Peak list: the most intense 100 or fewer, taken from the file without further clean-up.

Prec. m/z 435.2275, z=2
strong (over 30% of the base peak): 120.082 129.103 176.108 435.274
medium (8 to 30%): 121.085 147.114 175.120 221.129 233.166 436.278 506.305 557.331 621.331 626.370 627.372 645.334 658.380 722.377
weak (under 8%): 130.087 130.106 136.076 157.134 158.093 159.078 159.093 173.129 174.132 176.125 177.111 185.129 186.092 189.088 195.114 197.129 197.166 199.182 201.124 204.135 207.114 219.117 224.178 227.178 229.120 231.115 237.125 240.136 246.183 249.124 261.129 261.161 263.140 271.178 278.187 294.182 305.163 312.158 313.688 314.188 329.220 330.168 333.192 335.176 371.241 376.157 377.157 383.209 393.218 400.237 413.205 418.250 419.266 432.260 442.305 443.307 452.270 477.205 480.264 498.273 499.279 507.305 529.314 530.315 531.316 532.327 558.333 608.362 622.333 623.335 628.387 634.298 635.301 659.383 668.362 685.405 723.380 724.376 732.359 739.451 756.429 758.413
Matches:
1. FTDLM(ox)VK (prob. 99%)
PTMs: oxidation on M5; Molecular formula: C39H64N8O12S; Precursor mass error: +4.6 ppm; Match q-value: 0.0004; Neutral mass: 868.440 Da
Ions assigned: 147.114: y1 | 246.183: y2 | 393.218: y3 | 506.305: y4 | 621.331: y5 | 722.377: y6 | 249.124: b2 | 129.103: y1-H2O | 130.087: y1-NH3 | 329.220: y3-CH4SO | 442.305: y4-CH4SO | 557.331: y5-CH4SO | 658.380: y6-CH4SO | 231.115: b2-H2O | 221.129: a2 | 312.158: int TDL-H2O | 330.168: int TDL | 376.157: int DLM(ox) | 477.205: int TDLM(ox) | 120.082: Imm-F | 121.085: Imm-F iso1 | 130.106: y1-H2O iso1 | 377.157: int DLM(ox) iso1 | 443.307: y4-CH4SO iso1 | 507.305: y4 iso1 | 558.333: y5-CH4SO iso1 | 622.333: y5 iso1 | 623.335: y5 iso2 | 659.383: y6-CH4SO iso1 | 723.380: y6 iso1

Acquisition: The biological material was derived from Arabidopsis thaliana. Experimental condition: strain: Col-0; genotype: wild type; material: seedlings (cotyledons); treatment: lincomycin; time: 6 days after sowing; extract: soluble protein fraction. The proteins had been digested by trypsin. The spectra were recorded on Q Exactive.